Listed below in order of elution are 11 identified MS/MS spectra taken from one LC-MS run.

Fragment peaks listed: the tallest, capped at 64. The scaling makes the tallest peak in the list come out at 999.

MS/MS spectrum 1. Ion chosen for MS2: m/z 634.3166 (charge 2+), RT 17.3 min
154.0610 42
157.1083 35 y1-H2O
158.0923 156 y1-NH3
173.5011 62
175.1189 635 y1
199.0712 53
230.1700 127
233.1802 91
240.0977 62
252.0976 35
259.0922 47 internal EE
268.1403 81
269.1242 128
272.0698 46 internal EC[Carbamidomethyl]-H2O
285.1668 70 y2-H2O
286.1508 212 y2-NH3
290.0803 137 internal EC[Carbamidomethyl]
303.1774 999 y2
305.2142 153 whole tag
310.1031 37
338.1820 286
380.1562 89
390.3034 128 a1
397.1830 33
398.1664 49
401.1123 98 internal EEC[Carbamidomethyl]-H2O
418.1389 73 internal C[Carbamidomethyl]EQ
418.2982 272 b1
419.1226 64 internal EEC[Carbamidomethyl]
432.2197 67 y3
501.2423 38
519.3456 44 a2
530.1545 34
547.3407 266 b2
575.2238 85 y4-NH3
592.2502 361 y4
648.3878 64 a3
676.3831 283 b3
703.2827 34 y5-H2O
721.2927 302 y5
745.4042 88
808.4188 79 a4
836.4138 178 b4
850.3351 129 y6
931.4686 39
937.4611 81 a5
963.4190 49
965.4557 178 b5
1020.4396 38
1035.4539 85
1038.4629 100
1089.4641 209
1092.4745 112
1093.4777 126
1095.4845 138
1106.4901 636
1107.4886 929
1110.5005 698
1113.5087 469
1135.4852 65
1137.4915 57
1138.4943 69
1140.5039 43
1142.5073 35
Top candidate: [TMTpro]-LEEC[Carbamidomethyl]EQR (prob. 99%)
Cleavages seen: 6 of 6
Precursor neutral mass: 1266.619 Da

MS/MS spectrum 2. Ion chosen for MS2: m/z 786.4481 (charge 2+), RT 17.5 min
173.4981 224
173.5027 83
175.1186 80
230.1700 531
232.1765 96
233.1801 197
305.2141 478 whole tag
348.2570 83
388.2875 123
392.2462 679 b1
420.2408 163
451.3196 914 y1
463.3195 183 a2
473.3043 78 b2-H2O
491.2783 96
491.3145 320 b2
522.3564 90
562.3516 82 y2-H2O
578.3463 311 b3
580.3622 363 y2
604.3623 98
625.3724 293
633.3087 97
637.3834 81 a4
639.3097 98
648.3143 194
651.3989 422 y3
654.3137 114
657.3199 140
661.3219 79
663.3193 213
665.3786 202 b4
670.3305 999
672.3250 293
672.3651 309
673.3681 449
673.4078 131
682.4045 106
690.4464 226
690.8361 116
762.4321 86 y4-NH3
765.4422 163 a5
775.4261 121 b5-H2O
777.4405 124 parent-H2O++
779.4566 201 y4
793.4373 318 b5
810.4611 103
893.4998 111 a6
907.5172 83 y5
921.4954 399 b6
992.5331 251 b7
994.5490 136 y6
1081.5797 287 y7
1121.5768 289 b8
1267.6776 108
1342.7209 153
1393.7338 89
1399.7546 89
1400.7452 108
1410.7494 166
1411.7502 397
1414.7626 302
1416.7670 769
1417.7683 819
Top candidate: [TMTpro]-SVSSQQAEK[TMTpro] (prob. 99%)
Cleavages seen: 8 of 8
Organism: Rattus norvegicus
Precursor neutral mass: 1570.882 Da

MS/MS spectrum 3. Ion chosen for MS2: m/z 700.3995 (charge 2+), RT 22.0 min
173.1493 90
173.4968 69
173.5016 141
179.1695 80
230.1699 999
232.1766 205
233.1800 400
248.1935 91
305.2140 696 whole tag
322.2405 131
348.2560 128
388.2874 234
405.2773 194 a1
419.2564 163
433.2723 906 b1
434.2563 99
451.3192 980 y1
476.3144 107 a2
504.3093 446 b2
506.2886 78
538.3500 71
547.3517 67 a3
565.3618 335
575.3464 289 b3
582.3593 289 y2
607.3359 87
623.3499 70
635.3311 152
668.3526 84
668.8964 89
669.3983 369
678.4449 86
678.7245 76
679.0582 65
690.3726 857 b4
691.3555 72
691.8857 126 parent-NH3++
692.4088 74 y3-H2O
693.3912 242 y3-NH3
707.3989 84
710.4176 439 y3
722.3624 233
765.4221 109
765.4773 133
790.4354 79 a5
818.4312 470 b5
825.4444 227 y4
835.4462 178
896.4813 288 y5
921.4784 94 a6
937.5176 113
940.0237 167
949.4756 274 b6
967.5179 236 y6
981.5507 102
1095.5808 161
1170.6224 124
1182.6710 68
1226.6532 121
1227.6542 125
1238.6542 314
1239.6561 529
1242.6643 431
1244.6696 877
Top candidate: [TMTpro]-QAADQMK[TMTpro] (prob. 90%)
Cleavages seen: 6 of 6
Organism: Rattus norvegicus
Precursor neutral mass: 1398.784 Da

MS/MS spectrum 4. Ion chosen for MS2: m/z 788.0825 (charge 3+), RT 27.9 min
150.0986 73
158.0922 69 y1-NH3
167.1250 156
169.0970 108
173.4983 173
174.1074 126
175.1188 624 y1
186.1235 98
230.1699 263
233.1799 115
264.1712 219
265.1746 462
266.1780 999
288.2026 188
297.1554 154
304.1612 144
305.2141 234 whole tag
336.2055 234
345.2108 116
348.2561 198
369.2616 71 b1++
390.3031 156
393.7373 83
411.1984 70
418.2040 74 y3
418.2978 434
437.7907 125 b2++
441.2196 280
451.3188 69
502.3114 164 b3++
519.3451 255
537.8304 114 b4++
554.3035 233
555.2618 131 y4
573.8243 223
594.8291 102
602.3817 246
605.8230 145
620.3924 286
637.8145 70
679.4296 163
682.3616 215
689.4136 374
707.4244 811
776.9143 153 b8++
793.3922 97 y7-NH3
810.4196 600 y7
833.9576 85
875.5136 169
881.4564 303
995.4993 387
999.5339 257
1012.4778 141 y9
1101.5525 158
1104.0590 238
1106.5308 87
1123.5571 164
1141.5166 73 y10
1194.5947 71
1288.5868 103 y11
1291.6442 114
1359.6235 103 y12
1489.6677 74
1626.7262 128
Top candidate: [TMTpro]-K[TMTpro]HEAFESDLAAHQDR (prob. 99%)
Cleavages seen: 10 of 14
Precursor neutral mass: 2361.226 Da

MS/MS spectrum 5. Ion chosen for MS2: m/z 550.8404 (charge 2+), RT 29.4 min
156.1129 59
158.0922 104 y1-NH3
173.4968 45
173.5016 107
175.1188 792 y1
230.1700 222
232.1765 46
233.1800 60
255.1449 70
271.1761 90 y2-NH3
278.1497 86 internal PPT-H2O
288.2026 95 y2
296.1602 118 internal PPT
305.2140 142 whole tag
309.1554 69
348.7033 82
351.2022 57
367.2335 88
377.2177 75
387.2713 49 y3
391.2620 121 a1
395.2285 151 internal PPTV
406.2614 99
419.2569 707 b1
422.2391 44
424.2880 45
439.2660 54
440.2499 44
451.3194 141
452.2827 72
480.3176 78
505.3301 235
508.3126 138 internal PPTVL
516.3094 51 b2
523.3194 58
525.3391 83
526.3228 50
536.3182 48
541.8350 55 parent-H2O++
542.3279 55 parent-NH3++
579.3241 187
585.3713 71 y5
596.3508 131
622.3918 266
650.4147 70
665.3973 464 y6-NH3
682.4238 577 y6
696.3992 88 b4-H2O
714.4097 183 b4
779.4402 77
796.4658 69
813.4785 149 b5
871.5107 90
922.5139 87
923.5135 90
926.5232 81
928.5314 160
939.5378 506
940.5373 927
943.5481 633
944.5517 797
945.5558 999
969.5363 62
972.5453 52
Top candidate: [TMTpro]-NPPTVLR (prob. 95%)
Cleavages seen: 5 of 6
Organism: Rattus norvegicus
Precursor neutral mass: 1099.666 Da

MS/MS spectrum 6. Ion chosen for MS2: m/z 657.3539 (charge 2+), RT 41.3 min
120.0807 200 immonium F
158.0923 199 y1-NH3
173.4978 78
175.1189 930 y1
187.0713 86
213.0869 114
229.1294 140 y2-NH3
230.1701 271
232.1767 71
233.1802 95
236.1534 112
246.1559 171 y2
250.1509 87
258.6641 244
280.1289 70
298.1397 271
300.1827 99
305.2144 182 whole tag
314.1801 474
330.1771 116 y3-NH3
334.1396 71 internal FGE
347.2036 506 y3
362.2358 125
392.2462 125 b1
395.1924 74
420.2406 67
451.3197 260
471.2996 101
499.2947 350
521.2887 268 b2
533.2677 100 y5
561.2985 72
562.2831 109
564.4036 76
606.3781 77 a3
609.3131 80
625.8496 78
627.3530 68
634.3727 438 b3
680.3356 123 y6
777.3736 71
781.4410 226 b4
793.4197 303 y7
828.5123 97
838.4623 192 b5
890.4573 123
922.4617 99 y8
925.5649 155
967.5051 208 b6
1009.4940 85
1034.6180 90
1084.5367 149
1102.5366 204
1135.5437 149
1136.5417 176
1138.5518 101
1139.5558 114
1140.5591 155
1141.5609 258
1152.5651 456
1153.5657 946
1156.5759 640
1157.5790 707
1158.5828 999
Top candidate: [TMTpro]-SELFGETAR (prob. 99%)
Cleavages seen: 8 of 8
Organism: Rattus norvegicus
Precursor neutral mass: 1312.693 Da

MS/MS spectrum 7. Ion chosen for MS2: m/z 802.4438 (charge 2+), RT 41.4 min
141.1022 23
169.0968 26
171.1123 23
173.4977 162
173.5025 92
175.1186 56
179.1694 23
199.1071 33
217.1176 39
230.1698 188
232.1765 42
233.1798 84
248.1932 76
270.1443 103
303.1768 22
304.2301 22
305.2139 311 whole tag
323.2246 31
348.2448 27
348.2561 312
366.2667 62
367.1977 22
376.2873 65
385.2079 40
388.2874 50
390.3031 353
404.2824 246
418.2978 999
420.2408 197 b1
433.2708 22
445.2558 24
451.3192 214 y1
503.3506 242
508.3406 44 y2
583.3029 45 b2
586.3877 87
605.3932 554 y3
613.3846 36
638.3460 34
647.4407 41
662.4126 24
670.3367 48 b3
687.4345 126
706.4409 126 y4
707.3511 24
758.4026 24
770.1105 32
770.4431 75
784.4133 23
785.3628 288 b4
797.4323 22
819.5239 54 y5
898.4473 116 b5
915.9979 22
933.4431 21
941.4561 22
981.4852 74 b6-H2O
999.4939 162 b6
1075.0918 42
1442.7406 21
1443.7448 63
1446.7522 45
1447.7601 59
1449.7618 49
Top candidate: [TMTpro]-DYSDITPGK[TMTpro] (prob. 99%)
Cleavages seen: 8 of 8
Organism: Rattus norvegicus
Precursor neutral mass: 1602.873 Da

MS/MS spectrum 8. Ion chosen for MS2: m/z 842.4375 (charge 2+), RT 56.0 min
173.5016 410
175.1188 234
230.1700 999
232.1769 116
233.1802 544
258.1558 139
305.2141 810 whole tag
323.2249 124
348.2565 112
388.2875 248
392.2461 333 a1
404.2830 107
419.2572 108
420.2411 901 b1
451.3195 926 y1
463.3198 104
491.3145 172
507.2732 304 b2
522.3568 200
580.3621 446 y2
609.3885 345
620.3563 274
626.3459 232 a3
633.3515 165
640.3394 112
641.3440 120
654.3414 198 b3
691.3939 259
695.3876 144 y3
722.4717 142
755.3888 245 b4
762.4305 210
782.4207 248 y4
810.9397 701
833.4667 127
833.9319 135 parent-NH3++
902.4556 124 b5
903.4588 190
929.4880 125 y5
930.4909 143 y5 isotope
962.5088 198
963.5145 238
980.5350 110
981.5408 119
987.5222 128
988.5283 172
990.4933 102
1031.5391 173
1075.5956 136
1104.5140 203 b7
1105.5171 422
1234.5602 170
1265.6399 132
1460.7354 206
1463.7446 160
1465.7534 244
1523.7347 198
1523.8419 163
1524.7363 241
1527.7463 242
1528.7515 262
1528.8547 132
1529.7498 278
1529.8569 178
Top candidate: [TMTpro]-DSFTFSDEK[TMTpro] (prob. 99%)
Cleavages seen: 8 of 8
Precursor neutral mass: 1682.860 Da
Probable co-eluting peptide: [TMTpro]-SVEAAAELSAK[TMTpro] (2+, m/z 842.49): 491.3145 b2, 522.3568 y2, 609.3885 y3, 620.3563 b3, 691.3939 b4, 722.4717 y4, 762.4305 b5, 833.4667 b6, 962.5088 b7, 1075.5956 b8

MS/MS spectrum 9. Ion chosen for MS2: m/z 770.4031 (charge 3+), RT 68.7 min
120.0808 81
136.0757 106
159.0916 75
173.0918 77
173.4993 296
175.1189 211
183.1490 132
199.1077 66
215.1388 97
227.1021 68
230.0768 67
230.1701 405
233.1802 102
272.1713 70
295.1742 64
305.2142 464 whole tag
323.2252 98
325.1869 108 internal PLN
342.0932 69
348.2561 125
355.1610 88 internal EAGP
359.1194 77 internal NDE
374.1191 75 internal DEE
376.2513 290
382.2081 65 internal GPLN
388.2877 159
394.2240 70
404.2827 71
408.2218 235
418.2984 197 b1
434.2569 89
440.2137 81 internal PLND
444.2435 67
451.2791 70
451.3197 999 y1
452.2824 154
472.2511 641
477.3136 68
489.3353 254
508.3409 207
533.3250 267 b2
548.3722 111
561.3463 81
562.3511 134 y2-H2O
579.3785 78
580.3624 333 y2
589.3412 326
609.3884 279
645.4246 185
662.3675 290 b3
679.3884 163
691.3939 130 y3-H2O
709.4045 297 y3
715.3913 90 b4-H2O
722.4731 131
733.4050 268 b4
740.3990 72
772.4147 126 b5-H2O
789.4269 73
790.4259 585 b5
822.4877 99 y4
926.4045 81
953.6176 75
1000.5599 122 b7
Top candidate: [TMTpro]-IDEAGPLNDEELEEK[TMTpro] (prob. 99%)
Cleavages seen: 10 of 14
Organism: Rattus norvegicus
Precursor neutral mass: 2308.187 Da

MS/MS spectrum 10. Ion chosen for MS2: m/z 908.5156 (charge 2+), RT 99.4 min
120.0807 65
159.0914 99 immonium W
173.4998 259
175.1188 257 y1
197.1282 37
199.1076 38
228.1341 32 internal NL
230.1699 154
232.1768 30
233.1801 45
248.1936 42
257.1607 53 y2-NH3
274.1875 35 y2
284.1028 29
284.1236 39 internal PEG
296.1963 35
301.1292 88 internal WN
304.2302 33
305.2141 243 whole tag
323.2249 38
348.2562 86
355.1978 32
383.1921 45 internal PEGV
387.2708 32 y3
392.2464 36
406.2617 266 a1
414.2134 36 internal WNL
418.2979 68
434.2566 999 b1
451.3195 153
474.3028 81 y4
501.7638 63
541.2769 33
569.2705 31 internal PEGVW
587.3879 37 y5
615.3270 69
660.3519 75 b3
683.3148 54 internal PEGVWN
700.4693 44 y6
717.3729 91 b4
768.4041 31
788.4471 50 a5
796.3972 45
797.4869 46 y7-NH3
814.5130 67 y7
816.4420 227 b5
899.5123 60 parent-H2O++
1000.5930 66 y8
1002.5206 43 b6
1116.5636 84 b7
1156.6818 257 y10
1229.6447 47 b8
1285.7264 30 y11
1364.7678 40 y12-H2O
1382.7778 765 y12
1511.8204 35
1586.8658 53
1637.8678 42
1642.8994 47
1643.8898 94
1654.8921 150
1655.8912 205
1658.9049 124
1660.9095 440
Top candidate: [TMTpro]-EPEGVWNLLSIVR (prob. 99%)
Cleavages seen: 12 of 12
Organism: Rattus norvegicus
Precursor neutral mass: 1815.017 Da

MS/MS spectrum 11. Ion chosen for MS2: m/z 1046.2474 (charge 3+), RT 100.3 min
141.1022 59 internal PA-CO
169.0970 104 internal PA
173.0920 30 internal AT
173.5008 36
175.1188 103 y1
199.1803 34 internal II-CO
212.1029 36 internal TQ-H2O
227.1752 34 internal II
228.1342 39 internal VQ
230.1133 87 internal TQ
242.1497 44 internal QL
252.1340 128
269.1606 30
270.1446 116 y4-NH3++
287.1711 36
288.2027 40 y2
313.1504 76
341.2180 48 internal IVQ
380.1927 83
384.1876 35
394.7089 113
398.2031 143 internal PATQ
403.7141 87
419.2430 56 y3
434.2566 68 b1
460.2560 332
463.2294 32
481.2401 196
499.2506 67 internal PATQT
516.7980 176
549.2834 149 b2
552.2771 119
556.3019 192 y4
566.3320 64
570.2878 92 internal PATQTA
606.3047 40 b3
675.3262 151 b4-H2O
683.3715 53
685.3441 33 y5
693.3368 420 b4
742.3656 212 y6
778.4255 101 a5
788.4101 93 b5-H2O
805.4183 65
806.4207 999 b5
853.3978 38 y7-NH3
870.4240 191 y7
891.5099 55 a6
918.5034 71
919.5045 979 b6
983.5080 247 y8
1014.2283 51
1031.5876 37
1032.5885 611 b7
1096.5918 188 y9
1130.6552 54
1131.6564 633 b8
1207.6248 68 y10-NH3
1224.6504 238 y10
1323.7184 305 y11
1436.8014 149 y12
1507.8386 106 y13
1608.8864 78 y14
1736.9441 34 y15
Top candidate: [TMTpro]-EDGSIIIVPATQTAIVQLLQGEHMLR (prob. 99%)
Cleavages seen: 23 of 25
Organism: Rattus norvegicus
Precursor neutral mass: 3135.720 Da

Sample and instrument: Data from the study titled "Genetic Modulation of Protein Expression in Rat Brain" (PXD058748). Sample species: Rattus norvegicus. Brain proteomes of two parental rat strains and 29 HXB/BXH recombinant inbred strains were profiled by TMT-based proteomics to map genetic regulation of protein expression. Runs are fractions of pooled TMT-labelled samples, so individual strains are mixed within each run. Sample details: material: whole brain. Protein cleavage by trypsin. Acquisition: HCD on Orbitrap Fusion.